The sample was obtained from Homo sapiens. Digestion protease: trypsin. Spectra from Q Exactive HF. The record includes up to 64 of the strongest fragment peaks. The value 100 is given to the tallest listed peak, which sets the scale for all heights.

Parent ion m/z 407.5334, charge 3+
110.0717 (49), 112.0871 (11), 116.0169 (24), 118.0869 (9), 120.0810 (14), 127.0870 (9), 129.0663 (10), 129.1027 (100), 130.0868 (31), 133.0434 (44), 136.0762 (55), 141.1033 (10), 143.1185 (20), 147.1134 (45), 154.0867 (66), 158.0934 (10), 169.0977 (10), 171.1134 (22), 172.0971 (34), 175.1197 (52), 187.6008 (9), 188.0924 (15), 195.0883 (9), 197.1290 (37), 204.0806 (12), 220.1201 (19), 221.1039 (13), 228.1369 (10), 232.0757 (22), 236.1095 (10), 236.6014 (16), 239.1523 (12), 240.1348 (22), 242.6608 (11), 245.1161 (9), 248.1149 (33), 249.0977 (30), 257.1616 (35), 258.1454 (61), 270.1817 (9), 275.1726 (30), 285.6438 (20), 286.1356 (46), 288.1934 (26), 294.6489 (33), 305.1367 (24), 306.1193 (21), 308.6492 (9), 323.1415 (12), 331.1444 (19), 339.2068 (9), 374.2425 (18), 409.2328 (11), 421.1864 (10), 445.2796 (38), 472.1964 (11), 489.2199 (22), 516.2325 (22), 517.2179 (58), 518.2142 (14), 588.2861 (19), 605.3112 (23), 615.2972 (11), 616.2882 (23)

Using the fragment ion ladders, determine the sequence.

The neutral mass is 1219.578 Da for the 3+ precursor at m/z 407.5334.

y ions in order from the C-terminus, measured from water plus a proton (19.018):
y1 147.1134: +128.0956 = K
y2 275.1726: +128.0592 = Q
y3 374.2425: +99.0699 = V
y4 445.2796: +71.0371 = A
y5 605.3112: +160.0316 = C(+57.02)
Subtract the last y ion from the whole peptide (MH+): 615.27 = a gap (residues unknown)

b ladder from the N-terminus, baseline proton = 1.007:
b2 249.0977: +248.0904 = a gap consistent with M(+15.99) + T
b3 306.1193: +57.0216 = G
b5 517.2179: +211.0986 = a gap consistent with N + P
b6 616.2882: +99.0703 = V

Reading, N- to C-terminus: [248.0904]G[211.0986]VC[+57.0215]AVQK (unresolved stretches are given as masses).

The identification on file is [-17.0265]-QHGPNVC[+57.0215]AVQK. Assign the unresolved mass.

The gap of 248.0904 is [-17.0265]-QH, calculated 248.091.
The gap of 211.0986 is PN, calculated 211.096.
Whole peptide: calculated 1219.577 Da, measured 1219.578.

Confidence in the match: confident, 99%
Labelled peaks: 110.0717 = immonium H | 129.1027 = y1-18 | 130.0868 = y1-17 | 133.0434 = immonium C(cam) | 147.1134 = y1 | 221.1039 = a2 | 232.0757 = b2-17 | 249.0977 = b2 | 257.1616 = y2-18 | 258.1454 = y2-17 | 275.1726 = y2 | 294.6489 = y5-17^2 | 306.1193 = b3 | 308.6492 = b6^2 | 331.1444 = VC[+57.0215]A internal | 374.2425 = y3 | 445.2796 = y4 | 489.2199 = a5 | 517.2179 = b5 | 588.2861 = y5-17 | 605.3112 = y5 | 616.2882 = b6